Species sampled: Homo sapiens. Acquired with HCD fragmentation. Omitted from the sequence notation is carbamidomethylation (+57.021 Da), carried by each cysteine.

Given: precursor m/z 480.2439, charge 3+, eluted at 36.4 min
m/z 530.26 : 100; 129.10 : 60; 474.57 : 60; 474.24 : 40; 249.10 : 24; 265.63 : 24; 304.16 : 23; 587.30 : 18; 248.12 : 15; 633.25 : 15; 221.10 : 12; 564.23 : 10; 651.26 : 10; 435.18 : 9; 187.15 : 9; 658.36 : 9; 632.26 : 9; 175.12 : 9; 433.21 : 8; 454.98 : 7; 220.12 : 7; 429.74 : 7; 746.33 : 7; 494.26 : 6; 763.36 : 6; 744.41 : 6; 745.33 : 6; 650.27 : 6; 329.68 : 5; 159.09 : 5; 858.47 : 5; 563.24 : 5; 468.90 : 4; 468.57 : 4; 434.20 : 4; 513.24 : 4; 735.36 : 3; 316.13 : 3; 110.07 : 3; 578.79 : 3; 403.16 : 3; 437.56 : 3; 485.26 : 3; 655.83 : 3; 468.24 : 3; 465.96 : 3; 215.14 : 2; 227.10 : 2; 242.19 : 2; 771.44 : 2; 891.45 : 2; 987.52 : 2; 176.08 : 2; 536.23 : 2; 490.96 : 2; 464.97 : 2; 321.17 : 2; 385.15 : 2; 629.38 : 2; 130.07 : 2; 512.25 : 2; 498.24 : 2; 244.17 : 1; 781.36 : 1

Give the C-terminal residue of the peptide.
Arginine, written R.

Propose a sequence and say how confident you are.
QHWESLKPEER - 0.99

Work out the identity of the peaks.
110.07 is imm. H, 159.09 is imm. W, 175.12 is y1, 227.10 is PE internal, 242.19 is LK internal, 248.12 is b2-H2O, 249.10 is b2-NH3, 265.63 is y4(2+), 304.16 is y2, 316.13 is WE internal, 321.17 is y5-NH3(2+), 329.68 is y5(2+), 385.15 is WES-H2O internal, 403.16 is WES internal, 429.74 is y7(2+), 433.21 is y3, 434.20 is b3-H2O, 435.18 is b3-NH3, 437.56 is y10(3+), 474.24 is p-H2O(3+), 474.57 is p-NH3(3+), 485.26 is y8-H2O(2+), 494.26 is y8(2+), 512.25 is y4-H2O, 513.24 is y4-NH3, 530.26 is y4, 563.24 is b4-H2O, 564.23 is b4-NH3, 578.79 is y9-NH3(2+), 587.30 is y9(2+), 650.27 is b5-H2O, 651.26 is b5-NH3, 655.83 is y10(2+), 658.36 is y5, 763.36 is b6-H2O, 771.44 is y6, 781.36 is b6, 858.47 is y7, 891.45 is b7-H2O, 987.52 is y8